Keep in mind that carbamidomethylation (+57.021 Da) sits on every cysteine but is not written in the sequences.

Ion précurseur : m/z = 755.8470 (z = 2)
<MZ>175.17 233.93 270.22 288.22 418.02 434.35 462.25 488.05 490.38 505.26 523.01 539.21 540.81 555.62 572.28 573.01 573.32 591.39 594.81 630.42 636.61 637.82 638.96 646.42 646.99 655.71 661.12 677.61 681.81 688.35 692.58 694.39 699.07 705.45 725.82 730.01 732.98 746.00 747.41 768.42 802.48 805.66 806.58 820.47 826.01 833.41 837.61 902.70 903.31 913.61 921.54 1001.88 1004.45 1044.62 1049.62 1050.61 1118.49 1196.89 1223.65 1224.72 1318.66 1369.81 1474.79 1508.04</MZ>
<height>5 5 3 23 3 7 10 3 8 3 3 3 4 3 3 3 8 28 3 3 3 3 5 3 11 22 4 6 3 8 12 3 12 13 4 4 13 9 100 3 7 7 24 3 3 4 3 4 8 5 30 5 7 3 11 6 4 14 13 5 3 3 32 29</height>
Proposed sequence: ISNFQDNTTSDLR
Posterior probability: 99%
Modifications: none; Molecular formula: C62H99N19O25; Matched intensity: 39%; Protein: Carboxy-terminal-processing protease (ctpA, A0A975BC75); Location: 206-218; Taxon: Desulfonema limicola
Labelled peaks:
175.17  y1 +R
288.22  y2 +L
490.38  y4 +SD
591.39  y5 +T
692.58  y6 +T
806.58  y7 +N
921.54  y8 +D
1049.62  y9 +Q
462.25  b4
705.45  b6 +QD
1223.65  b11
270.22  y2-H2O
646.99  y11-H2O^2+
572.28  b5-H2O
688.35  b6-NH3
802.48  b7-NH3
1004.45  b9-NH3
1318.66  b12-H2O
434.35  a4
1050.61  y9 isotope
1224.72  b11 isotope

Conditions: The sample originates from Desulfonema limicola str. Jadebusen. Sample details: strain: Jadebusen; material: cells; extract: whole-cell urea/thiourea lysate, tryptic in-solution digest (shotgun). Proteolysis: trypsin. Spectra from Bruker Daltonics amaZon series. Fragment tolerance: 0.5 m/z.